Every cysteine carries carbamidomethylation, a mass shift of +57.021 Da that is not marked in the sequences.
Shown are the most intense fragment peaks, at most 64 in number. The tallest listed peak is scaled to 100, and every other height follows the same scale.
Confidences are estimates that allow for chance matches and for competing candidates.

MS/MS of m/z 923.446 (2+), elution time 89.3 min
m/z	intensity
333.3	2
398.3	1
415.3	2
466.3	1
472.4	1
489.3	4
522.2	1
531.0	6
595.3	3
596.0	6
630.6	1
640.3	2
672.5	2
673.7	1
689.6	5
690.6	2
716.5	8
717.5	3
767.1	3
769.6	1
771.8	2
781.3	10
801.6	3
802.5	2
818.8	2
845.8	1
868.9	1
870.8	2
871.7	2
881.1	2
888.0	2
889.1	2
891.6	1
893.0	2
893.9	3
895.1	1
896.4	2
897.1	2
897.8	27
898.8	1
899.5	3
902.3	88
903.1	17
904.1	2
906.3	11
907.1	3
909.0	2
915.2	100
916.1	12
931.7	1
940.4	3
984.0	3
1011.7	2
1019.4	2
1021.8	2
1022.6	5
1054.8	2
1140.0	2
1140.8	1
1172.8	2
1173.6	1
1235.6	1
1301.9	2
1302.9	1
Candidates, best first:
1. [Carbamyl]-IEELEEEIEAERASR: medium, 80%
Measured neutral mass: 1844.877 Da
Fragment ions: {"y4": 489.3, "y6": 689.6, "y9++": 531.0, "y10++": 595.3, "y12++": 716.5, "y13++": 781.3, "y6-NH3": 672.5, "y6-NH3 iso1": 673.7, "y6 iso1": 690.6}

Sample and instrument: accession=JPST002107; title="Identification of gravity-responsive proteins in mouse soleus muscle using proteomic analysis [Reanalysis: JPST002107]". Source species: Mus musculus. The sample: strain: C57BL/6J; material: soleus muscle; treatment: hindlimb unloading. The digesting enzyme was trypsin. The instrument used was LTQ Orbitrap Elite. MS2 resolution: low (0.5 m/z tolerance).